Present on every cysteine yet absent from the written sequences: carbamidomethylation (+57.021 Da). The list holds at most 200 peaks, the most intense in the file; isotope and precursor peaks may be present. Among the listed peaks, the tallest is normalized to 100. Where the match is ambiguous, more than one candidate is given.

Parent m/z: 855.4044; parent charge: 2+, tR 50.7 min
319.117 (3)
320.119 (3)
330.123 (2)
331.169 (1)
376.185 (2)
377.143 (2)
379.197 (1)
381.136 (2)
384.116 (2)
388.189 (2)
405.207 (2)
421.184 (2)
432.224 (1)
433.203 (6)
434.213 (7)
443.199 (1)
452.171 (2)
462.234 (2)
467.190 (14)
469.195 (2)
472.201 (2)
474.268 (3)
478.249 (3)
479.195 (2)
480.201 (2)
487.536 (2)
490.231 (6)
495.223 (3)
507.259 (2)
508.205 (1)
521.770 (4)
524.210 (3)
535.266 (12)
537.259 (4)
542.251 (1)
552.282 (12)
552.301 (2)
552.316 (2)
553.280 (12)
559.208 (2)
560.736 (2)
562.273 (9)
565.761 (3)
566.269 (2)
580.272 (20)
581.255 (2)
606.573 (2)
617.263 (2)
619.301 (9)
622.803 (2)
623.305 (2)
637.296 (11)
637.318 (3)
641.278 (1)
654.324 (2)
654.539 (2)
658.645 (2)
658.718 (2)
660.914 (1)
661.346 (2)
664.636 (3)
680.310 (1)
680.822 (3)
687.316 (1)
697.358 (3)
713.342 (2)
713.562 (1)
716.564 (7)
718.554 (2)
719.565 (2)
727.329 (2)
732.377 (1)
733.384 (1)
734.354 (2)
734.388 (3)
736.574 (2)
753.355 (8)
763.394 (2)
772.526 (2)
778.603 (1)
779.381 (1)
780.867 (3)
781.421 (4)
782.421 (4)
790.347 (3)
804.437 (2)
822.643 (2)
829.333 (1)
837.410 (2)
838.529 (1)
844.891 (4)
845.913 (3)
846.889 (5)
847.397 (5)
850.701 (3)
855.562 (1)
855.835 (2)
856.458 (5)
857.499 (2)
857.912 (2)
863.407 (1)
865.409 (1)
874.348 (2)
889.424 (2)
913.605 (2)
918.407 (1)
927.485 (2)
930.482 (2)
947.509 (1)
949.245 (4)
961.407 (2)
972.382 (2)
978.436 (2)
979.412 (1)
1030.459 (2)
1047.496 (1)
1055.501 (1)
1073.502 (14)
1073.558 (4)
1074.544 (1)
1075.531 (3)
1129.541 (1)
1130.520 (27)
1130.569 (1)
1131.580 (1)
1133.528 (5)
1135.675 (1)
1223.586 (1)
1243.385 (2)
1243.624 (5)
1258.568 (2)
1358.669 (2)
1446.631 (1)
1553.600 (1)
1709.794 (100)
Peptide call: FGFDIGPEDLGQGMAR [very strong, 99%]
Mods: none
Calculated monoisotopic mass: 1708.7879 Da
Error: +3.7 ppm
Matched intensity: 51%
Bonds covered: 10 of 15
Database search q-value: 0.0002
Protein's organism: Caulobacter vibrioides
Order not shown by the fragments: F1-G2, F3-D4, G13-R16
Explained peaks:
- 1709.794: precursor
- 1130.520: y11
- 580.272: b5
- 467.190: b4
- 1073.502: y10
- 552.282: a5
- 637.296: b6
- 562.273: y5
- 619.301: y6
- 753.355: y14^2
- 434.213: y4
- 1243.624: y12
- 846.889: precursor-17^2
- 847.397: precursor-17^2 M+1
- 537.259: y10^2
- 565.761: y11^2
- 978.436: b9
- 376.185: internal FDI
- 734.354: b7
- 1258.568: b12-18
- 863.407: b8
- 1055.501: y10-18
- 732.377: y7
- 1446.631: b14-18

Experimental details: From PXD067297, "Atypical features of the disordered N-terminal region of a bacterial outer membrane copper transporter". Sample species: Caulobacter vibrioides NA1000. Sample details: strain: NA1000; medium: PYE. Digestion enzyme: trypsin. Spectra from timsTOF Pro.